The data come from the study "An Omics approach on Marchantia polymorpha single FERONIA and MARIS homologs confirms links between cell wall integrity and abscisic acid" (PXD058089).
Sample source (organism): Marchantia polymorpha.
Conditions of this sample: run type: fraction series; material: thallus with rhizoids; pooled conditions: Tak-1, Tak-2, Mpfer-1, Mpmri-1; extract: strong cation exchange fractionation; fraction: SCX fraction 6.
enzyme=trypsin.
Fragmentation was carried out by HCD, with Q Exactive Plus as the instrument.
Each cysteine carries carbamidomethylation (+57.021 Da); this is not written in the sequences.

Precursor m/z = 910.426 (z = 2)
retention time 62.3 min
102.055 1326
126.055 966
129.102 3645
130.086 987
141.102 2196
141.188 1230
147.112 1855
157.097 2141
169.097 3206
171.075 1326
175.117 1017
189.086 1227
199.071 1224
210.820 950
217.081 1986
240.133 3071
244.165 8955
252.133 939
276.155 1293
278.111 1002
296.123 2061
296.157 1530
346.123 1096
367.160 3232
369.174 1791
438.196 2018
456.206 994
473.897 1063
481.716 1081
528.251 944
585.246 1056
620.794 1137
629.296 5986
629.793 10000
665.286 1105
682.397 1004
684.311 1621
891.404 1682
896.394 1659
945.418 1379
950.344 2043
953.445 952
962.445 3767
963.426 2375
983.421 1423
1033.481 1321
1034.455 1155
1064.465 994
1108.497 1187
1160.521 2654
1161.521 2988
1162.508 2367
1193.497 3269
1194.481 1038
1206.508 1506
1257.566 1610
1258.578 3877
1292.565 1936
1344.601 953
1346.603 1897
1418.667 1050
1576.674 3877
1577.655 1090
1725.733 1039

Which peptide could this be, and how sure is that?
GVEELVCAASSDDKDPK
Certainty: almost certain

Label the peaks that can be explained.
102.055 imm(E), 129.102 a_2, 130.086 y_1-NH3, 147.112 y_1, 157.097 b_2, 244.165 y_2, 456.206 internal DKDP, 481.716 y_9++, 891.404 y_8, 945.418 y_9-NH3, 962.445 y_9, 1033.481 y_10, 1193.497 y_11, 1292.565 y_12, 1576.674 b_15

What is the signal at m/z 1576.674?
The ion observed at m/z 1576.674 is b_15. It represents the first 15 residues (GVEELVCAASSDDKD), charge 1+.

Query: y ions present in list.
y1, y2, y8, y9, y10, y11 and y12.

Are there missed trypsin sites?
1 found, after K14.

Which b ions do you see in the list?
b2 and b15.